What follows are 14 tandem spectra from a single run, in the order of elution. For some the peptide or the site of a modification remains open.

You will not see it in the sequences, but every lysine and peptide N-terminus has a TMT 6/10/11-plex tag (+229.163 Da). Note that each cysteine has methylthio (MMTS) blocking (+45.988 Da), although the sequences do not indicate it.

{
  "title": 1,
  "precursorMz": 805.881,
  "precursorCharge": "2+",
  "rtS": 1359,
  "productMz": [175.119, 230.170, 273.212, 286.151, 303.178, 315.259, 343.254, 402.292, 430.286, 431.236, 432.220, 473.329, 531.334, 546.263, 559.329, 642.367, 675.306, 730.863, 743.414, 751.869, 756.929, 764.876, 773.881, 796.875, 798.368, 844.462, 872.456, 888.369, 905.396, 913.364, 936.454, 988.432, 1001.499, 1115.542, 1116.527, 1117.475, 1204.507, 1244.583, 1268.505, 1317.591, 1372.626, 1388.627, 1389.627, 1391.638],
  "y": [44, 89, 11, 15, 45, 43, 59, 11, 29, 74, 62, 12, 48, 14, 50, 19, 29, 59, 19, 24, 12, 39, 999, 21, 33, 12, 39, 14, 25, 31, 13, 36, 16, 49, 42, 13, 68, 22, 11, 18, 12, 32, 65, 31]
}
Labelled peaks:
175.119	y1 +R
303.178	y2 +Q
431.236	y3 +Q
546.263	y4 +D
675.306	y5 +Q(+0.98)
905.396	y7 +TE
1268.505	y10 +SEM(+15.99)
343.254	b1 +L
430.286	b2 +S
559.329	b3 +E
936.454	b6 +M(+15.99)TE
286.151	y2-NH3
888.369	y7-NH3
988.432	y8-CH4SO
1117.475	y9-CH4SO
1204.507	y10-CH4SO
642.367	b4-CH4SO
743.414	b5-CH4SO
872.456	b6-CH4SO
1001.499	b7-CH4SO
1116.527	b8-CH4SO
1244.583	b9-CH4SO
315.259	a1
402.292	a2
531.334	a3
773.881	prec-CH4SO++
796.875	prec-H2O++
230.170	tag ion
Best match: LSEM(+15.99)TEQ(+0.98)DQQR (very likely); LSEM(+15.99)TEQDQ(+0.98)QR (long shot)
The site of the modification is ambiguous.
Molecular formula: C61[13C]4H108N17[15N]O27S
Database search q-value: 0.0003

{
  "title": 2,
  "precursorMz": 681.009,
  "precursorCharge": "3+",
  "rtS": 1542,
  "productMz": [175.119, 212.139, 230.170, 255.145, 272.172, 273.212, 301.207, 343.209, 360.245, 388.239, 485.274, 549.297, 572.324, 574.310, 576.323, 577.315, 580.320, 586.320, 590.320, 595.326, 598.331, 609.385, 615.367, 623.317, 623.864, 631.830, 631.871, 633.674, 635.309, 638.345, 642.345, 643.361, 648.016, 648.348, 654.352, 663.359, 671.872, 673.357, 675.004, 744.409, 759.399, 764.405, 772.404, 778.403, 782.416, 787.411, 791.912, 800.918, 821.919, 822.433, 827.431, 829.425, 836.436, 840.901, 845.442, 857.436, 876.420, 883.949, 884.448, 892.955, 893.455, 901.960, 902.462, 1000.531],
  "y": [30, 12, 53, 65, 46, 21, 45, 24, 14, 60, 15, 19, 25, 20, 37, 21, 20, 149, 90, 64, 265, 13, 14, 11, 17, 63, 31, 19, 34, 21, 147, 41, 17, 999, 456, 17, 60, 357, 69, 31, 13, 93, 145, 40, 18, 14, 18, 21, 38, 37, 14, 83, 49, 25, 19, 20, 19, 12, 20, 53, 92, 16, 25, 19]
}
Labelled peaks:
175.119	y1 +R
272.172	y2 +P
343.209	y3 +A
598.331	y6 +PGT
635.309	y12++
301.207	b1 +A
388.239	b2 +S
572.324	b4 +PS
643.361	b5 +A
772.404	b6 +E
829.425	b7 +G
590.320	b10++ +PPR
255.145	y2-NH3
580.320	y6-H2O
764.405	y8-H3PO4
586.320	y12-H3PO4++
778.403	y16-H3PO4++
821.919	y17-H3PO4++
673.357	b12-H3PO4++
800.918	b15-H3PO4++
840.901	b15-H2O++
836.436	b16-H3PO4++
876.420	b16-H2O++
273.212	a1
360.245	a2
615.367	a5
744.409	a6
648.348	prec-H3PO4+++
675.004	prec-H2O+++
230.170	tag ion
Best match: ASPSAEGPPRPS(+79.97)PGTAPR (near certain)
Molecular formula: C81[13C]4H139N25[15N]O30P
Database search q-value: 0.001
Specificity: one end was not made by the enzyme

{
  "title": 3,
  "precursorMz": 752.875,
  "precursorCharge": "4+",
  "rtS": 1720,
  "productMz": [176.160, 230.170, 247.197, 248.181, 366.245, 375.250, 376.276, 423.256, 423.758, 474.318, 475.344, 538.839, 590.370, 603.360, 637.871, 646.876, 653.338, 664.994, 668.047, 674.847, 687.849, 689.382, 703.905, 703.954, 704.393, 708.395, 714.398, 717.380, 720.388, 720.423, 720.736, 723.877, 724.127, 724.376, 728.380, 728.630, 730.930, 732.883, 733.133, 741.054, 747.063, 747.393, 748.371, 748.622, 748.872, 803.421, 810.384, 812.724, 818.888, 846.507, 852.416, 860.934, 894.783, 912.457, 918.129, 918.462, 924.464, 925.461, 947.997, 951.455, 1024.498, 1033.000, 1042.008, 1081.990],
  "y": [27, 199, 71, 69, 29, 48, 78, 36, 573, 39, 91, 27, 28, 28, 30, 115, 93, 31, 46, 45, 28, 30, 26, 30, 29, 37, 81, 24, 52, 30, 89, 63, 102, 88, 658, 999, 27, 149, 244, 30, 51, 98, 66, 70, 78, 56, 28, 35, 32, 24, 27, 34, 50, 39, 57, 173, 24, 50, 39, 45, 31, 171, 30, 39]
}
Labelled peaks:
376.276	y1 +K
475.344	y2 +V
590.370	y3 +D
474.318	y4++ +K
538.839	y5++ +E
603.360	y6++ +E
646.876	y7++ +S
704.393	y8++ +D
852.416	y10++ +S(+79.97)E
1081.990	y14++
366.245	b3++ +SGK
846.507	b4 +N(+0.98)
423.758	b4++
653.338	b8++
637.871	y7-H2O++
803.421	y10-H3PO4++
860.934	y11-H3PO4++
925.461	y12-H3PO4++
1033.000	y14-H3PO4++
687.849	b9-H3PO4++
728.380	prec-H3PO4++++
748.371	prec-H2O++++
748.622	prec-NH3++++
230.170	tag ion
728.630	prec-H3PO4++++ M+1
748.872	prec-NH3++++ M+1
Best match: SGKN(+0.98)SQEDS(+79.97)EDSEEKDVK (very likely)
Molecular formula: C110[13C]16H207N26[15N]4O51P

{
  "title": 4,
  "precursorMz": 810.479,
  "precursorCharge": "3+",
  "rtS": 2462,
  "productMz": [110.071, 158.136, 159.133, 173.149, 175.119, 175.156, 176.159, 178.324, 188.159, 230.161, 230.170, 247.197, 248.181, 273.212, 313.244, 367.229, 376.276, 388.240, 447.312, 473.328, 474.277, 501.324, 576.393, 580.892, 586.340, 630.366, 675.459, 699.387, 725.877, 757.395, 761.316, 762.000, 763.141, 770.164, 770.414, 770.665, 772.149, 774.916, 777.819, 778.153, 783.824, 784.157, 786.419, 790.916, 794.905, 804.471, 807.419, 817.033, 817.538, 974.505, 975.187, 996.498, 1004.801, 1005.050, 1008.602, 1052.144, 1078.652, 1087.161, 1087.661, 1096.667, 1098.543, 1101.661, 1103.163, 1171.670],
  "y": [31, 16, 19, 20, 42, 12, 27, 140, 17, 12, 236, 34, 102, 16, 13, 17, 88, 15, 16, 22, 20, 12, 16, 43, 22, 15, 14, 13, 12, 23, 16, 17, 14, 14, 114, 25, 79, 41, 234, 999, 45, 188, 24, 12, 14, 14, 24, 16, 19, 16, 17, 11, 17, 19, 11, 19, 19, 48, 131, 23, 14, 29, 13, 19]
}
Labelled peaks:
376.276	y1 +K
576.393	y3 +TV
675.459	y4 +V
580.892	y7++ +AGK
817.033	y9++ +KD
388.240	b2 +GT
501.324	b3 +I
630.366	b4 +Q(+0.98)
699.387	b5-H3PO4
1171.670	b7-H3PO4
586.340	b7-H3PO4++
473.328	a3
777.819	prec-H3PO4+++
804.471	prec-H2O+++
230.170	tag ion
817.538	y9++ M+1
Best match: GTIQ(+0.98)S(+79.97)KDAGKVTVK (likely)

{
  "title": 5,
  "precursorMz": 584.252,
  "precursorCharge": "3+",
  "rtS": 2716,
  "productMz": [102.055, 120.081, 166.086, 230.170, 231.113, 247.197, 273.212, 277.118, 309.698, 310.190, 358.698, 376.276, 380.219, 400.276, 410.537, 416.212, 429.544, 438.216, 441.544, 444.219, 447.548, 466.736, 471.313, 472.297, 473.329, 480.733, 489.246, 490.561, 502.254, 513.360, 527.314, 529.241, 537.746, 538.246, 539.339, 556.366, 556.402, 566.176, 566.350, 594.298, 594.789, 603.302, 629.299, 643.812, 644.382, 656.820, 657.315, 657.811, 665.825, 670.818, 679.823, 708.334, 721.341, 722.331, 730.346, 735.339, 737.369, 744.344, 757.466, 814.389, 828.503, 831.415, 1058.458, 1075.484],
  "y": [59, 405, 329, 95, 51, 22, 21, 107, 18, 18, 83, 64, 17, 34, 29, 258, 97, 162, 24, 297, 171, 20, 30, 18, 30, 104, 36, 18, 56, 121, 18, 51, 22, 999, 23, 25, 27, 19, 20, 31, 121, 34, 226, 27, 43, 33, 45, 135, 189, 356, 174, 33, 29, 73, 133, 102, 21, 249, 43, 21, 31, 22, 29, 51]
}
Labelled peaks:
166.086	y1 +F
358.698	b5++
831.415	b6 +D
416.212	b6++
480.733	b7++ +E
1075.484	b8 +D
538.246	b8++
594.789	b9++ +I
277.118	y2-H2O
527.314	b3-NH3
814.389	b6-NH3
1058.458	b8-NH3
529.241	b8-H2O++
629.299	b10-H3PO4++
679.823	b11-H3PO4++
744.344	b12-H3PO4++
273.212	a1
102.055	imm. E
120.081	imm. F
230.170	tag ion
Best match: ASRGDDEDIS(+79.97)TEF (very likely); ASRGDDEDIST(+79.97)EF (long shot)
The site of the modification is ambiguous.
Molecular formula: C66[13C]4H109N17[15N]O32P
Specificity: one end was not made by the enzyme

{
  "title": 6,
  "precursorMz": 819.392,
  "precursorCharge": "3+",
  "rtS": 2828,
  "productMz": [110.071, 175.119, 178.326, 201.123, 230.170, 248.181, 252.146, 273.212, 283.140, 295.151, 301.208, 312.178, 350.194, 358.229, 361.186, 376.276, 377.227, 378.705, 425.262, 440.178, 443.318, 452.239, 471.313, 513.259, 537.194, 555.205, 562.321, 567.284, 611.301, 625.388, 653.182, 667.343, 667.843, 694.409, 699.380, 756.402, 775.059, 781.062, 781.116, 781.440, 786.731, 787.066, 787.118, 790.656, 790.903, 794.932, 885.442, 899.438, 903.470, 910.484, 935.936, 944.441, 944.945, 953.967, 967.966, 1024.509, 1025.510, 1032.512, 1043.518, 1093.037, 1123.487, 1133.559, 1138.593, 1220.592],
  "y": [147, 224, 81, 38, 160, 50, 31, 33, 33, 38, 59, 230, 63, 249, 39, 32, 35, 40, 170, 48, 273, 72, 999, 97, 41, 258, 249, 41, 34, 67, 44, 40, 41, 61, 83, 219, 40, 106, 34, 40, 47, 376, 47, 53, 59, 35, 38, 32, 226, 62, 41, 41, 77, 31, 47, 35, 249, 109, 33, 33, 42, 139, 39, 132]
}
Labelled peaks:
175.119	y1 +R
312.178	y2 +H
425.262	y3 +I
562.321	y4 +H
699.380	y5 +H
350.194	y5++
756.402	y6 +G
378.705	y6++
903.470	y7 +F
452.239	y7++
1032.512	y8 +E
1133.559	y9 +T
567.284	y9++
1220.592	y10 +S
667.343	y11++ +L
301.208	b1 +A
358.229	b2 +G
471.313	b3 +I
625.388	b5 +PG
1123.487	b9
295.151	y2-NH3
944.441	y17-H3PO4++
694.409	b6-H3PO4
781.440	b7-H3PO4
910.484	b8-H3PO4
1025.510	b9-H3PO4
1138.593	b10-H3PO4
273.212	a1
443.318	a3
786.731	prec-H3PO4+++
201.123	internal-LS
653.182	internal-PGS(+79.97)SED
110.071	imm. H
230.170	tag ion
667.843	y11++ M+1
944.945	y17-H3PO4++ M+1
Best match: AGIPGS(+79.97)SEDLSTEFGHHIHR (toss-up); AGIPGSS(+79.97)EDLSTEFGHHIHR (toss-up)
The site of the modification is ambiguous.

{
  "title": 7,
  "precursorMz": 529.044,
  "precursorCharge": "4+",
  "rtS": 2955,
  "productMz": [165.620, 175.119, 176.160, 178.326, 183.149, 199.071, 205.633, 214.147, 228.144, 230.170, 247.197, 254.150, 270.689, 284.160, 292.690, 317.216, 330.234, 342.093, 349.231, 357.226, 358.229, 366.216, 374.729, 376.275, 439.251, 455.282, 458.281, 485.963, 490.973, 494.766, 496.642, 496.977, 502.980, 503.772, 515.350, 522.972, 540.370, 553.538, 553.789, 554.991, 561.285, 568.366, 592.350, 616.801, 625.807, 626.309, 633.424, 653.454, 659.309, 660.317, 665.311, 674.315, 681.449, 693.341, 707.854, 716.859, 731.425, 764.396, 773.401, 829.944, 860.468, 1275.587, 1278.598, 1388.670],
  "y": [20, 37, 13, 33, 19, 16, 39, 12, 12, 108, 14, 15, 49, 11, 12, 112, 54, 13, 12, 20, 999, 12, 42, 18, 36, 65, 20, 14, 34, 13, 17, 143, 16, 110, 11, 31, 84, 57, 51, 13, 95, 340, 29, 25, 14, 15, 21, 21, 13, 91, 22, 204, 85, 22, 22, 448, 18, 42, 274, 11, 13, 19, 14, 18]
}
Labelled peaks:
175.119	y1 +R
633.424	y3 +TK
317.216	y3++
374.729	y4++ +D
439.251	y5++ +E
503.772	y6++ +E
561.285	y7++ +D
625.807	y8++ +E
660.317	y9++ +S(-18.01)
716.859	y10++ +L
773.401	y11++ +L
829.944	y12++ +L
358.229	b1 +Q
455.282	b2 +P
568.366	b3 +L
681.449	b4 +L
515.350	y2-NH3
731.425	y4-NH3
366.216	y4-NH3++
860.468	y5-NH3
494.766	y6-H2O++
616.801	y8-H2O++
707.854	y10-H2O++
764.396	y11-H2O++
330.234	a1
540.370	a3
653.454	a4
199.071	internal-S(-18.01)E
230.170	tag ion
626.309	y8++ M+1
Best match: QPLLLS(-18.01)EDEEDTKR (likely); QPLLLSE(-18.01)DEEDTKR (long shot)
The site of the modification is ambiguous.

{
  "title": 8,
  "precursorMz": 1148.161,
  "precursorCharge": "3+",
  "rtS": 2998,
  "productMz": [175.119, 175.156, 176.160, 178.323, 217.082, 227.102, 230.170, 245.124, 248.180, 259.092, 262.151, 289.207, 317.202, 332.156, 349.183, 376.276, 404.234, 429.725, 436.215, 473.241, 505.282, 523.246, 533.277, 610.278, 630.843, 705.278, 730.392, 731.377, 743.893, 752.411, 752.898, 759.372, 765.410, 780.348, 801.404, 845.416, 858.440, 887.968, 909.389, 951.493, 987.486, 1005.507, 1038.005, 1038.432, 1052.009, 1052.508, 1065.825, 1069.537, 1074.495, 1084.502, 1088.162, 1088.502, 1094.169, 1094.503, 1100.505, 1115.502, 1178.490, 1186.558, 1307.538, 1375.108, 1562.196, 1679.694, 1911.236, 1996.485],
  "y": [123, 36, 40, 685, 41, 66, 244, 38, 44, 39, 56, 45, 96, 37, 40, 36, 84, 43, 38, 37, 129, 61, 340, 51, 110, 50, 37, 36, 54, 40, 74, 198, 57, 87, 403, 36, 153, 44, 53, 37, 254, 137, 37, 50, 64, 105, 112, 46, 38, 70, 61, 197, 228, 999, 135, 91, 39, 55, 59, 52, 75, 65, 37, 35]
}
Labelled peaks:
175.119	y1 +R
262.151	y2 +S
349.183	y3 +S
436.215	y4 +S
523.246	y5 +S
610.278	y6 +S
317.202	b1 +S
404.234	b2 +S
533.277	b3 +E
759.372	b5 +PE
858.440	b6 +V
1005.507	b7 +F
630.843	b9++ +VR
743.893	b11++ +PQ(+0.98)
801.404	b12++ +D
245.124	y2-NH3
332.156	y3-NH3
780.348	y8-CH4SO
909.389	y9-CH4SO
1038.432	y10-CH4SO
1186.558	b20-H3PO4++
289.207	a1
505.282	a3
731.377	a5
1115.502	prec-H3PO4+++
473.241	internal-PEVF
230.170	tag ion
Best match: SSEPEVFVRPQ(+0.98)DS(+79.97)IGDEASEEM(+15.99)SSSSSSR (very likely)
Molecular formula: C133[13C]4H218N36[15N]O62PS

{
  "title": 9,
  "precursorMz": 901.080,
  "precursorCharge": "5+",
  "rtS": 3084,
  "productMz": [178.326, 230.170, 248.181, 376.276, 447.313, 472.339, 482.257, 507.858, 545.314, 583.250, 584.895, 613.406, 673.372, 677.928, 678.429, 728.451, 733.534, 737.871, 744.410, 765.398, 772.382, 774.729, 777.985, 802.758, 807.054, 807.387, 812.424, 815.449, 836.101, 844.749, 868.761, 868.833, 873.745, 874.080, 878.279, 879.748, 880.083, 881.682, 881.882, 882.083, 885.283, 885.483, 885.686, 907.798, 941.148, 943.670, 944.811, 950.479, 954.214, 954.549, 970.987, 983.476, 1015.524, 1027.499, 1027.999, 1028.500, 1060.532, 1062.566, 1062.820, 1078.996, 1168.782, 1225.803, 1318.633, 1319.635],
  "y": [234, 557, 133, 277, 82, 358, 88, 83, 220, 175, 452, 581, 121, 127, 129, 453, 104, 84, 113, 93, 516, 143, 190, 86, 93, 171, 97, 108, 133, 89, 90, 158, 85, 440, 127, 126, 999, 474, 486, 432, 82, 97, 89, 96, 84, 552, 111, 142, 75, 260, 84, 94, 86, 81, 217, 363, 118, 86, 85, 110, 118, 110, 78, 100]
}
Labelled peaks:
376.276	y1 +K
733.534	y2 +K
943.670	y4 +PI
472.339	y4++
507.858	y5++ +A
1168.782	y7 +PG
584.895	y7++
1225.803	y8 +G
613.406	y8++
677.928	y9++ +E
728.451	y10++ +T
777.985	y11++ +V
545.314	b3 +SLD
673.372	b5 +GA
744.410	b6 +A
815.449	b7 +A
1015.524	b9 +AE
1318.633	b12 +STD
737.871	b13++ +R
807.054	b22+++
844.749	b23+++ +I
772.382	b14-H3PO4++
230.170	tag ion
678.429	y9++ M+1
807.387	b22+++ M+1
1319.635	b12 M+1
Best match: SLDGAAAAESTDRS(+79.97)PRPTSAPAIAQSQVTEGPGAPIKK via the M+1 peak (likely); SLDGAAAAESTDRSPRPTS(+79.97)APAIAQSQVTEGPGAPIKK via the M+1 peak (long shot); SLDGAAAAESTDRS(+79.97)PRPTSAPAIAQSQ(+0.98)VTEGPGAPIKK (long shot); SLDGAAAAESTDRSPRPTSAPAIAQS(+79.97)QVTEGPGAPIKK via the M+1 peak (long shot)

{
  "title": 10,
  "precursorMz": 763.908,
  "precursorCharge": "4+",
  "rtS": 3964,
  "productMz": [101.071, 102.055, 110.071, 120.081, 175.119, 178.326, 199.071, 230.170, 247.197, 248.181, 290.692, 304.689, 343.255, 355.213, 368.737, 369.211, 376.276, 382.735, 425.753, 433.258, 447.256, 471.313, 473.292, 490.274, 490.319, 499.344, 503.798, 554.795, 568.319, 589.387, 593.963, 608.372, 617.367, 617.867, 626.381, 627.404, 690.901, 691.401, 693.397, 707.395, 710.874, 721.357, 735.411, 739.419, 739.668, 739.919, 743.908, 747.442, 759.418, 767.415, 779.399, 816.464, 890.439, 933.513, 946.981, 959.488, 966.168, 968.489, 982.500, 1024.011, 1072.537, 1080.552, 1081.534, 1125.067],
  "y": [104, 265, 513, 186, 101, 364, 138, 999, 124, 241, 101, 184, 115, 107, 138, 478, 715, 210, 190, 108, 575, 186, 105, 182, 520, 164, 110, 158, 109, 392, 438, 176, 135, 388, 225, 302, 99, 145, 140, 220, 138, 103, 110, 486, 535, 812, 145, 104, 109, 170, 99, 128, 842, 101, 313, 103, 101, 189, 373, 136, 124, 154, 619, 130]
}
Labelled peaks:
376.276	y1 +K
490.319	y2 +N
589.387	y3 +V
933.513	y6 +ESQ
959.488	y15++
1024.011	y16++ +E
1080.552	y17++ +L
627.404	b3 +R(+14.02)VQ
382.735	b4++ +H
447.256	b5++ +E
503.798	b6++ +L
568.319	b7++ +E
968.489	b14++
1125.067	b17++ +IAE
779.399	b18+++ +S
473.292	y2-NH3
747.442	b4-NH3
101.071	imm. Q
102.055	imm. E
110.071	imm. H
230.170	tag ion
Best match: R(+14.02)VQHELEEAEERADIAESQVNK (very likely)
Molecular formula: C123[13C]8H216N36[15N]2O45
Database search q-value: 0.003

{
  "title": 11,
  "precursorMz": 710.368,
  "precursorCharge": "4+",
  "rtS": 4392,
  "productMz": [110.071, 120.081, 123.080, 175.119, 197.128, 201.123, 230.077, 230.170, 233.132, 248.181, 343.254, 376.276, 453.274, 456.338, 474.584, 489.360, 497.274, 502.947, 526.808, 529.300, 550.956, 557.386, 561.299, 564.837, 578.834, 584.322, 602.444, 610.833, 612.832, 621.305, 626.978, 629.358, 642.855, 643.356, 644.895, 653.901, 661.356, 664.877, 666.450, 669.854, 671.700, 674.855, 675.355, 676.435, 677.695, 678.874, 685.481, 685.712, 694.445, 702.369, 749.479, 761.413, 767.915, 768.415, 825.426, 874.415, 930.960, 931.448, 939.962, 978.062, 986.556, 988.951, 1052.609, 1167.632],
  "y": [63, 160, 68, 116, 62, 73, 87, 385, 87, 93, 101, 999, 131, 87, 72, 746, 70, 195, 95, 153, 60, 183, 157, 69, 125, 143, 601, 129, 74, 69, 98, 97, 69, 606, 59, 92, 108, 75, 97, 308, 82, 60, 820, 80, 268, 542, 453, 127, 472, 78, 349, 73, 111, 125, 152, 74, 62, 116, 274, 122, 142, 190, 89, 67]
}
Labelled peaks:
376.276	y1 +K
489.360	y2 +I
602.444	y3 +L
749.479	y4 +M(+15.99)
343.254	b1 +I
456.338	b2 +I
557.386	b3 +T
694.445	b4 +H
453.274	b6++ +PN
1052.609	b7 +F
526.808	b7++
1167.632	b8 +N(+0.98)
584.322	b8++
612.832	b9++ +G
669.854	b10++ +N
874.415	b13++ +T(+79.97)LD
988.951	b15++ +ND
685.481	y4-CH4SO
676.435	b4-H2O
767.915	b12-H3PO4++
825.426	b13-H3PO4++
939.962	b15-H3PO4++
666.450	a4
230.077	internal-DN
110.071	imm. H
120.081	imm. F
230.170	tag ion
768.415	b12-H3PO4++ M+1
Best match: IITHPNFN(+0.98)GNT(+79.97)LDNDIM(+15.99)LIK (very likely)
Molecular formula: C117[13C]8H203N28[15N]2O40PS

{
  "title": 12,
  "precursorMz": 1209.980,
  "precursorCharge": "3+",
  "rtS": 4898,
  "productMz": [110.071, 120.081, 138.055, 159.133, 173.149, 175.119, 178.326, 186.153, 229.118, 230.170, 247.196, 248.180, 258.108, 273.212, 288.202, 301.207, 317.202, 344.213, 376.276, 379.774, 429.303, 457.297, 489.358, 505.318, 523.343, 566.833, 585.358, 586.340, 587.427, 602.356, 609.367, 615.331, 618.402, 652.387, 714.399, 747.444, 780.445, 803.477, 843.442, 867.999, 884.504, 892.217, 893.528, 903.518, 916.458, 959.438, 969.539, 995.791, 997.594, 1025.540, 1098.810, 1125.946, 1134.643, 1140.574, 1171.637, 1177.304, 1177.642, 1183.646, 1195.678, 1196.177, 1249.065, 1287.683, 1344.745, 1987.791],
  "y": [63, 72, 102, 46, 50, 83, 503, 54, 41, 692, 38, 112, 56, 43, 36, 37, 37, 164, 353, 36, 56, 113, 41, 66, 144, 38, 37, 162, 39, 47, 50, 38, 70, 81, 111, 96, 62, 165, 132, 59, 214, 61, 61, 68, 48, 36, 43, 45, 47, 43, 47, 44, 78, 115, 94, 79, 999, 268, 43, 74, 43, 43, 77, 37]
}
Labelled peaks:
376.276	y1 +K
505.318	y2 +E
618.402	y3 +L
747.444	y4 +E
884.504	y5 +H
997.594	y6 +I
1134.643	y7 +H
803.477	y10++ +GGK
867.999	y11++ +E
903.518	y12++ +A
1195.678	y17++
344.213	b1 +N
457.297	b2 +L
586.340	b3 +Q(+0.98)
714.399	b4 +Q
843.442	b5 +E
1025.540	b7-H3PO4
1140.574	b8-H3PO4
429.303	a2
1177.304	prec-H3PO4+++
258.108	internal-AEG
609.367	internal-GGKH
110.071	imm. H
230.170	tag ion
1196.177	y17++ M+1
Best match: NLQ(+0.98)QEIS(+79.97)DLTEQIAEGGKHIHELEK (likely); NLQQ(+0.98)EIS(+79.97)DLTEQIAEGGKHIHELEK (long shot)

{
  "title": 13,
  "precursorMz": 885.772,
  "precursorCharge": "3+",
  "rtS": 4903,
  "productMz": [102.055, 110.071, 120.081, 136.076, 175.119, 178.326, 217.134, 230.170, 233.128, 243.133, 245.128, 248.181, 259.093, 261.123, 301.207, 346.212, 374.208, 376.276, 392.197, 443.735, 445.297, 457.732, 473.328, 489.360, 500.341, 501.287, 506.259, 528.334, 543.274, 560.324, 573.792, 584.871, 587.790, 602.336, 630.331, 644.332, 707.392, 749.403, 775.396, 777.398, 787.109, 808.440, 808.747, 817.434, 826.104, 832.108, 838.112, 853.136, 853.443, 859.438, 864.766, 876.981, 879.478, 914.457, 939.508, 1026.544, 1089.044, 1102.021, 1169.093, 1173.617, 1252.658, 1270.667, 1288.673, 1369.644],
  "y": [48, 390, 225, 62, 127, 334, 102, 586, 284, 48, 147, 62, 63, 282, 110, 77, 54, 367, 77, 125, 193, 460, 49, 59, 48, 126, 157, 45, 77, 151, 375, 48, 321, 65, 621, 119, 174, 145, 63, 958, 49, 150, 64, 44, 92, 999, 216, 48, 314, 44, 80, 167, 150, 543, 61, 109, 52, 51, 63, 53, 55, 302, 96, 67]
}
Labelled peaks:
376.276	y1 +K
543.274	y2 +S(+79.97)
301.207	b1 +A
501.287	b3 +AE
630.331	b4 +E
777.398	b5 +F
914.457	b6 +H
457.732	b6++
506.259	b7++ +P
587.790	b8++ +Y
644.332	b9++ +I
445.297	y2-H3PO4
560.324	y3-H3PO4
707.392	y4-H3PO4
808.440	y5-H3PO4
879.478	y6-H3PO4
1026.544	y7-H3PO4
1173.617	y8-H3PO4
1270.667	y9-H3PO4
602.336	a4
749.403	a5
217.134	internal-PF-CO
233.128	internal-PY-CO
245.128	internal-PF
259.093	internal-EE
261.123	internal-PY
374.208	internal-PYI
392.197	internal-PFF
102.055	imm. E
110.071	imm. H
120.081	imm. F
136.076	imm. Y
230.170	tag ion
Best match: AAEEFHPYIPFFATFDS(+79.97)K (near certain)
Molecular formula: C119[13C]8H178N23[15N]2O35P
Specificity: one end was not made by the enzyme

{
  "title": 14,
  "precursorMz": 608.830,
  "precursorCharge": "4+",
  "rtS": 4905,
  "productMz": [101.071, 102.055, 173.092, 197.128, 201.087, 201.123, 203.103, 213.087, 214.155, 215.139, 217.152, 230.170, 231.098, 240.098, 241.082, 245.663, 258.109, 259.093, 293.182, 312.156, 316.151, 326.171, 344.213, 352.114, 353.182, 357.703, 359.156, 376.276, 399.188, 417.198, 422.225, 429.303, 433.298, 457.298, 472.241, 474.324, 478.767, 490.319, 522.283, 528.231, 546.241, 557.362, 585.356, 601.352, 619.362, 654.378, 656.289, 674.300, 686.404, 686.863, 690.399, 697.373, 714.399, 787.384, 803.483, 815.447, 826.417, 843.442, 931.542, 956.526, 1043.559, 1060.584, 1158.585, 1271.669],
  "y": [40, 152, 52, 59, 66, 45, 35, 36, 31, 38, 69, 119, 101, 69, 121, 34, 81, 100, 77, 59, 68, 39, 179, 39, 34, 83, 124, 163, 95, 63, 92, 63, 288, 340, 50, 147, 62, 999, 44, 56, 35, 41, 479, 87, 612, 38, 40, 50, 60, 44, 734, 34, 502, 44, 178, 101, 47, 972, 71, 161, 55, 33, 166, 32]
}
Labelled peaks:
376.276	y1 +K
433.298	y2 +G
217.152	y2++
490.319	y3 +G
245.663	y3++
619.362	y4 +E
690.399	y5 +A
803.483	y6 +I
931.542	y7 +Q
1060.584	y8 +E
344.213	b1 +N
457.298	b2 +L
585.356	b3 +Q
714.399	b4 +Q(+0.98)
843.442	b5 +E
956.526	b6 +I
1043.559	b7 +S
1158.585	b8 +D
1271.669	b9 +L
601.352	y4-H2O
522.283	y8-NH3++
686.863	y11-NH3++
697.373	b4-NH3
826.417	b5-NH3
429.303	a2
557.362	a3
686.404	a4
815.447	a5
173.092	internal-AE-CO
197.128	internal-LT-H2O
201.087	internal-AE
201.123	internal-IS
203.103	internal-TE-CO
213.087	internal-TE-H2O
215.139	internal-LT
231.098	internal-TE
241.082	internal-Q(+0.98)E-H2O
258.109	internal-QQ(+0.98)
259.093	internal-Q(+0.98)E
316.151	internal-ISD
359.156	internal-TEQ
417.198	internal-SDLT
472.241	internal-LTEQ
101.071	imm. Q
102.055	imm. E
230.170	tag ion
Best match: NLQQ(+0.98)EISDLTEQIAEGGK (near certain)
Molecular formula: C98[13C]8H176N24[15N]2O38
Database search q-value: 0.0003

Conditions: The material is from Mus musculus. Conditions of this sample: strain: C57BL/6J; material: quadriceps muscle; extract: TiO2 phosphopeptide enrichment (acetyl-lysine flow-through); sex: male; mixed groups: young, aged, aged + Corylin, pooled reference. Proteolysis: trypsin. Mass spectrometer: Orbitrap Fusion Lumos.